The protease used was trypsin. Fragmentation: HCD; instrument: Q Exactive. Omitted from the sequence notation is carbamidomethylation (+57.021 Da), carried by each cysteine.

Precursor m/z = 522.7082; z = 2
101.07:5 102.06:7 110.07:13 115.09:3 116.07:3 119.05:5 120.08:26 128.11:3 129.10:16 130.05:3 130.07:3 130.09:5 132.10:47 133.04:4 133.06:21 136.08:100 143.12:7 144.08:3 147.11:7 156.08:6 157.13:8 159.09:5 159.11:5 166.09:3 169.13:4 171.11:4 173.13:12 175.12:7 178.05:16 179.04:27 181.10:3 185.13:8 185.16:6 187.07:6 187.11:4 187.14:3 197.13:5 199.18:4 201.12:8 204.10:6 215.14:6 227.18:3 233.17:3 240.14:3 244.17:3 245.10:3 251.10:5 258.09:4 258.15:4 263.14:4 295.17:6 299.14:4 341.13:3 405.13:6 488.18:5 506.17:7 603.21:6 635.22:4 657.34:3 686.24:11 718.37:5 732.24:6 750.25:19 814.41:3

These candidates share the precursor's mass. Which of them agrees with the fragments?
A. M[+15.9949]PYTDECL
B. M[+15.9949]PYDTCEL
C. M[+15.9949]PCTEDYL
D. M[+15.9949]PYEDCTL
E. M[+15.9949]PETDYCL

Answer: C, M[+15.9949]PCTEDYL.

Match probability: 0.99
Marked peaks:
- y1 +L, 132.10
- y2 +Y, 295.17
- b2 +M[+15.9949]P, 245.10
- b3 +C, 405.13
- b4 +T, 506.17
- b5 +E, 635.22
- b6 +D, 750.25
- b2-CH4SO, 181.10
- b3-CH4SO, 341.13
- b6-CH4SO, 686.24
- b6-H2O, 732.24
- int. PCTE, 488.18
- int. PCTED, 603.21
- E immonium, 102.06
- C(cam) immonium, 133.04
- Y immonium, 136.08